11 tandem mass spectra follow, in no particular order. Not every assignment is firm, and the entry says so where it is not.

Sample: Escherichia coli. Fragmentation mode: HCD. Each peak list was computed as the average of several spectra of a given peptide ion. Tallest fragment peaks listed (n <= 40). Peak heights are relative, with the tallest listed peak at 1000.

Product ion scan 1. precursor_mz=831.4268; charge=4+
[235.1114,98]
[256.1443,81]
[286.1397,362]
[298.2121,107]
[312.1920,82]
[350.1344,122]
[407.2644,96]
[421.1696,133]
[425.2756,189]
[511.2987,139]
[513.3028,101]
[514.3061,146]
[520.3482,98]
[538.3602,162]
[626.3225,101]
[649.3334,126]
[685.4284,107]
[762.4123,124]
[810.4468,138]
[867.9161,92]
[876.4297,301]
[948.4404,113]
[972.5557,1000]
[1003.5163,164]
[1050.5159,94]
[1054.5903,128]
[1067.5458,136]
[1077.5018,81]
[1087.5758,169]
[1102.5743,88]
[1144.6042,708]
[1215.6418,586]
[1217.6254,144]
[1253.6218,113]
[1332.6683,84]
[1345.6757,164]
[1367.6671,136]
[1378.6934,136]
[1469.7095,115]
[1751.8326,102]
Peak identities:
286.1397 int. AVD
298.2121 b3
511.2987 y4
626.3225 y5
810.4468 y7
867.9161 y14-NH3++
876.4297 y14++
1050.5159 y9-NH3
1067.5458 y9
1253.6218 y10
1367.6671 y11
1751.8326 y14
Putative IDs:
1) ILAVVPHGEIEAVDQPWTNWQEALDHVQK, 90%
Matched intensity: 25%
Protein: Lipoprotein-releasing system transmembrane protein LolE (lolE, P75958)

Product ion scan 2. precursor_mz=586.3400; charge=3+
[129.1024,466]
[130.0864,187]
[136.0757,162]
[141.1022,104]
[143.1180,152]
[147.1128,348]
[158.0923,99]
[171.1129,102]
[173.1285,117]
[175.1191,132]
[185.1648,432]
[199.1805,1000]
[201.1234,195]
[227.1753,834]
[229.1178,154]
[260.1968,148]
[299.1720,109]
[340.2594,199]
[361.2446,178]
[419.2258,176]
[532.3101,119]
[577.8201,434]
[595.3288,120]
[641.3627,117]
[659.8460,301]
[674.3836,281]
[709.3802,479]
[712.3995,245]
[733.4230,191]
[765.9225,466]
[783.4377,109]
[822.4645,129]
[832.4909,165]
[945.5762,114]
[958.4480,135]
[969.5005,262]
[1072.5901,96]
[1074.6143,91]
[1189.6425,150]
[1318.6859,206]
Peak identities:
129.1024 y1-H2O
130.0864 y1-NH3
147.1128 y1
173.1285 int. VT-CO
199.1805 a2
201.1234 int. VT
227.1753 b2
229.1178 int. VE
260.1968 y2
340.2594 b3
361.2446 y3
595.3288 y10++
659.8460 y11++
709.3802 y12++
733.4230 y6
765.9225 y13++
822.4645 y14++
832.4909 y7
945.5762 y8
1074.6143 y9
1189.6425 y10
1318.6859 y11
Putative IDs:
1) ILIVEDELVTRN(+0.98)TLK, 99%
Matched intensity: 66%
Protein: Aerobic respiration control protein ArcA (arcA, P0A9Q1)

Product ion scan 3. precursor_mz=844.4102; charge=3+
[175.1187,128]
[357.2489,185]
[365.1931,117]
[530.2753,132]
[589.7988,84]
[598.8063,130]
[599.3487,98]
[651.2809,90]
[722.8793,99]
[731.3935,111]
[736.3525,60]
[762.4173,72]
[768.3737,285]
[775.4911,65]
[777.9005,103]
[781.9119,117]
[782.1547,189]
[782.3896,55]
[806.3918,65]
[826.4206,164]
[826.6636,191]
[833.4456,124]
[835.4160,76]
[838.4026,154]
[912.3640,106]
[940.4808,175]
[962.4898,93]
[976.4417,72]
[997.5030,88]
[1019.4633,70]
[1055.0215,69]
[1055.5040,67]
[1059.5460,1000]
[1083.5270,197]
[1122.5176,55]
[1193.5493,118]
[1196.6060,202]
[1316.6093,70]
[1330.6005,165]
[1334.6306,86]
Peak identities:
175.1187 y1
530.2753 y9++
589.7988 y10-H2O++
598.8063 y10++
599.3487 y5
762.4173 y6
768.3737 y21+++
777.9005 y14++
833.4456 y7
835.4160 y15++
838.4026 precursor-H2O+++
940.4808 y17++
962.4898 y8
997.5030 y18++
1055.0215 y19++
1059.5460 y9
1083.5270 y20++
1196.6060 y10
Putative IDs:
1) IN(+0.98)HGDNPLDASTVHPEAYPVVER, 90%
2) INHGDN(+0.98)PLDASTVHPEAYPVVER, 10%
Same sequence; the site is what is uncertain.
Matched intensity: 58%
Protein: Protein YhgF (yhgF, P46837)

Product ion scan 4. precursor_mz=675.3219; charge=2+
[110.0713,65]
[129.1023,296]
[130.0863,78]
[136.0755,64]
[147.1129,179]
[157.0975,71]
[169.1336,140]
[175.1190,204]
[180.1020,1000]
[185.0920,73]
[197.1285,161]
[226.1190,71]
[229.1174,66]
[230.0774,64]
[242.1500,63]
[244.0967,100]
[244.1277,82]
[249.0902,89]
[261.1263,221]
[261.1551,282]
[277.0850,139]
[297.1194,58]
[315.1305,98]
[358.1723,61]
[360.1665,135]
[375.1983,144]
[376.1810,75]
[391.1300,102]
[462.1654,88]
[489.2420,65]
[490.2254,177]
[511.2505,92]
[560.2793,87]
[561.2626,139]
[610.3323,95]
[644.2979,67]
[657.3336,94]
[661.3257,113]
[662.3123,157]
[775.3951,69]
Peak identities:
129.1023 y1-H2O
130.0863 y1-NH3
147.1129 y1
197.1285 b2-CH4SO
244.1277 y2-NH3
261.1263 b2
261.1551 y2
297.1194 int. ENA-H2O
315.1305 int. ENA
358.1723 y3-NH3
375.1983 y3
391.1300 int. M(+15.99)EN
462.1654 int. M(+15.99)ENA
490.2254 y4
511.2505 b5-CH4SO
561.2626 y5
644.2979 y6-H2O
662.3123 y6
775.3951 y7
Putative IDs:
1) IM(+15.99)ENALTAN(+0.98)NNK, 65%
2) IM(+15.99)ENALTANN(+0.98)NK, 30%
Same sequence; the site is what is uncertain.
Protein: D-xylose-binding periplasmic protein (xylF, P37387)

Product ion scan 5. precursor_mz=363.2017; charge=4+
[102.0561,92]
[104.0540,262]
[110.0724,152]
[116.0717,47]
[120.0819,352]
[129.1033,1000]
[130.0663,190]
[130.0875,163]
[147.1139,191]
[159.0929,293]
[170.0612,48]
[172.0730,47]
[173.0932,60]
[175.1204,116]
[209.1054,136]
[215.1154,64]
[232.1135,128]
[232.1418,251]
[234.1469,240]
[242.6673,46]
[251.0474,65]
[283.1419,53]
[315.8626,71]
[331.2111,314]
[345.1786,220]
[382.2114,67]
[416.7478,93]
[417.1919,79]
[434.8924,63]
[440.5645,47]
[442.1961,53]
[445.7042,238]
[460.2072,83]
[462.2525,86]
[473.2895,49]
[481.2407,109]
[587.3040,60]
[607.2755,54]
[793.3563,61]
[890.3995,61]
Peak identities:
102.0561 E immonium
120.0819 F immonium
129.1033 y1-H2O
130.0875 y1-NH3
147.1139 y1
159.0929 W immonium
173.0932 y3-H2O++
234.1469 y2
345.1786 y3-H2O
460.2072 y4-NH3
462.2525 int. KWF
607.2755 y5-NH3
793.3563 y6-NH3
Putative IDs:
1) IKGNVKWFNESK, 60%

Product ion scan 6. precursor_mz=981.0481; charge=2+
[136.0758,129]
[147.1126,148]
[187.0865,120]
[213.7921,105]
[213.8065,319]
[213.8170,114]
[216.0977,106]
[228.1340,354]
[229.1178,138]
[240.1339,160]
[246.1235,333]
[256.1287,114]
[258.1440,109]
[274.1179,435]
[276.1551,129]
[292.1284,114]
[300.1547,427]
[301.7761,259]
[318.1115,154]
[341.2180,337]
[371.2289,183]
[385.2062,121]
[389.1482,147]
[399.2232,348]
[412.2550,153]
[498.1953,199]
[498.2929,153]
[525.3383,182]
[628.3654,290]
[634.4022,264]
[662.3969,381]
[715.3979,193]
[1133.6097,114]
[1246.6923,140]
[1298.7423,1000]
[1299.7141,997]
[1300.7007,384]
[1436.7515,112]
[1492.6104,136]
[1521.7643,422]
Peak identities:
147.1126 y1
228.1340 b2
240.1339 int. PAA
256.1287 int. SPA
258.1440 y2-H2O
276.1551 y2
341.2180 b3
371.2289 y3-H2O
385.2062 int. AALE
412.2550 int. NILA
525.3383 b5
628.3654 y6
634.4022 a6
662.3969 b6
715.3979 y7
1133.6097 b11
1246.6923 b12
1436.7515 y14
Putative IDs:
1) INILAHPATAMISPAALEK, 99%
Matched intensity: 35%
Protein: Glutathione-binding protein GsiB (gsiB, P75797)

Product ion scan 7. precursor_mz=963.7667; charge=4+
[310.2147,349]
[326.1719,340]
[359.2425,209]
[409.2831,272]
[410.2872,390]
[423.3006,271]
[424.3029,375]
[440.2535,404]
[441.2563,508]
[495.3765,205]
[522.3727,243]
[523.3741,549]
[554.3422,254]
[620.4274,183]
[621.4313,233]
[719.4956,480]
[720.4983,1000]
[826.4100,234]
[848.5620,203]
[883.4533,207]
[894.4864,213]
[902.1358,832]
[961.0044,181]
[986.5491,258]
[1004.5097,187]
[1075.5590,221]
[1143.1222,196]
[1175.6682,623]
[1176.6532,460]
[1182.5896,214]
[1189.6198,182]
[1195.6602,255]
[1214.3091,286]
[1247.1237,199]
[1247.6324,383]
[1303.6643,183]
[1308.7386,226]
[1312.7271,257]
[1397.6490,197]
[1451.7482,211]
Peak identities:
894.4864 y14++
986.5491 y16++
1143.1222 y19++
1175.6682 y9
1176.6532 y9 isotope
1195.6602 b11
1308.7386 b12
1312.7271 y10
Putative IDs:
1) IVLEAGVREPMIMQANQALYAQLHPLKESIFWR, 60%

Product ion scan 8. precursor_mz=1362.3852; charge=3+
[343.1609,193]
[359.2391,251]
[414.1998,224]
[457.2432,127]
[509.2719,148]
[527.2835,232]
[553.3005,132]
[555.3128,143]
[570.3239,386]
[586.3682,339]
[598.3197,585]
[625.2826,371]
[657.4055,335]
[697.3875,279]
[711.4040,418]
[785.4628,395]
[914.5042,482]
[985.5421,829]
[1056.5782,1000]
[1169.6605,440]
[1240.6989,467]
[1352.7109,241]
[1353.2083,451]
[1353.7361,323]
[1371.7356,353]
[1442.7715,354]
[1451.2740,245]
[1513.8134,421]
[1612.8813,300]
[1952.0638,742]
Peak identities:
343.1609 int. N(+0.98)GGL
359.2391 y3
570.3239 a7
586.3682 y6
598.3197 b7
625.2826 int. PDSPLD
657.4055 y7
711.4040 b8
785.4628 y8
914.5042 y9
985.5421 y10
1056.5782 y11
1169.6605 y12
1240.6989 y13
1352.7109 y27++
1353.2083 y27++ isotope
1353.7361 y14-H2O
1371.7356 y14
1442.7715 y15
1513.8134 y16
1612.8813 y17
1952.0638 y20
Putative IDs:
1) IAAN(+0.98)GGLIVSC(+57.02)QPVPDSPLDKPEIVAAMALAAEQAGAVAIR, 90%
Matched intensity: 86%
Protein: Putative N-acetylmannosamine-6-phosphate 2-epimerase (nanE, P0A761)

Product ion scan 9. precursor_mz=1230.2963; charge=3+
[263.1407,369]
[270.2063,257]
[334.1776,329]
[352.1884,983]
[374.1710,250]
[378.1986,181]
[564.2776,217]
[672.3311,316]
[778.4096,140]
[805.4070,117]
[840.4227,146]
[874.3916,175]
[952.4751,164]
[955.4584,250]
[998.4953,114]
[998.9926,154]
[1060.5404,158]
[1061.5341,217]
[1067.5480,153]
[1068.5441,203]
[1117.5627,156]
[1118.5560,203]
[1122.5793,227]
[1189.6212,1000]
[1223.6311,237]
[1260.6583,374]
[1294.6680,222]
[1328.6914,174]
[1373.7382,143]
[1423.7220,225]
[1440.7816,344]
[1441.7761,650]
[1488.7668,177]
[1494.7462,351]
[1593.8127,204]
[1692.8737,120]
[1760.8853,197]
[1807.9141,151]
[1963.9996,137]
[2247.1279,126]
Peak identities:
374.1710 int. PEF
378.1986 y4
564.2776 y5
778.4096 y7
1061.5341 b10
1118.5560 b11
1328.6914 b13
1423.7220 y28++
1441.7761 b14
1692.8737 y33-H2O++
Putative IDs:
1) KASQN(+0.98)AIEAFGPLLPEFLGGSADLAPSN(+0.98)LTLWSGSK, 50%
2) KASQ(+0.98)N(+0.98)AIEAFGPLLPEFLGGSADLAPSNLTLWSGSK, 5%
Same sequence; the site is what is uncertain.

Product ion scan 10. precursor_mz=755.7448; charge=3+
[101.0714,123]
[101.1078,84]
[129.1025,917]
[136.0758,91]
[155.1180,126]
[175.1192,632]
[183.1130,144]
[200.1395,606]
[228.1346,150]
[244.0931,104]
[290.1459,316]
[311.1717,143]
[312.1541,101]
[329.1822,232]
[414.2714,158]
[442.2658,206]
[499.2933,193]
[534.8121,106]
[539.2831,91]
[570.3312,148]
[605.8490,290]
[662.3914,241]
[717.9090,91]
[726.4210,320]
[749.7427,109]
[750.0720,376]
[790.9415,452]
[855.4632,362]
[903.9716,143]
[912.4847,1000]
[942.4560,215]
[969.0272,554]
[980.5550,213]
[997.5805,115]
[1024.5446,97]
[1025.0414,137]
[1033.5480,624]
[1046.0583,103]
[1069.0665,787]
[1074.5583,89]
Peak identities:
101.0714 Q immonium
101.1078 a1
175.1192 y1
183.1130 b2-NH3
200.1395 b2
228.1346 int. IN
244.0931 int. NE
290.1459 y2
311.1717 b3-H2O
312.1541 b3-NH3
329.1822 b3
414.2714 a4
442.2658 b4
499.2933 y8++
534.8121 y9++
539.2831 b5-NH3
570.3312 y10++
605.8490 y11++
662.3914 y12++
717.9090 y13-NH3++
726.4210 y13++
749.7427 precursor-H2O+++
750.0720 precursor-NH3+++
790.9415 y14++
855.4632 y15++
903.9716 y16-NH3++
912.4847 y16++
942.4560 b8
969.0272 y17++
980.5550 y8-NH3
997.5805 y8
1024.5446 y18-H2O++
1025.0414 y18-NH3++
1033.5480 y18++
1046.0583 b19++
1069.0665 y19++
Putative IDs:
1) KAEINEEQLAAAPVIIREDR, 99%
Matched intensity: 89%

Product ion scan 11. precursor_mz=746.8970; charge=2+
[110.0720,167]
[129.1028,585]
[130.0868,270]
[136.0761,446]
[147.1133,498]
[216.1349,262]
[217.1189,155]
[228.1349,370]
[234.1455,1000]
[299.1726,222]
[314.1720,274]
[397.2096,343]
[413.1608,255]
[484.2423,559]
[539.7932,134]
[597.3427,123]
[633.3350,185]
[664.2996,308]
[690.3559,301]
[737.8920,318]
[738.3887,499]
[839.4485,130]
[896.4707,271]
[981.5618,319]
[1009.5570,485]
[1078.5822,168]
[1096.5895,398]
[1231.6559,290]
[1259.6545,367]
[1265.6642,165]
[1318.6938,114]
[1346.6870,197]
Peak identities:
129.1028 y1-H2O
130.0868 y1-NH3
136.0761 Y immonium
147.1133 y1
216.1349 y2-H2O
217.1189 y2-NH3
228.1349 b2
234.1455 y2
299.1726 b3
397.2096 y3
484.2423 y4
539.7932 b11-H2O++
597.3427 b6
633.3350 y12++
690.3559 y13++
737.8920 precursor-H2O++
738.3887 precursor-NH3++
839.4485 b8
896.4707 b9
981.5618 a10
1009.5570 b10
1078.5822 b11-H2O
1096.5895 b11
1231.6559 a12
1259.6545 b12
1265.6642 y12
1318.6938 a13
1346.6870 b13
Putative IDs:
1) INAAARQNGISYSK, 99%
Matched intensity: 90%
Protein: Large ribosomal subunit protein bL20 (rplT, P0A7L3)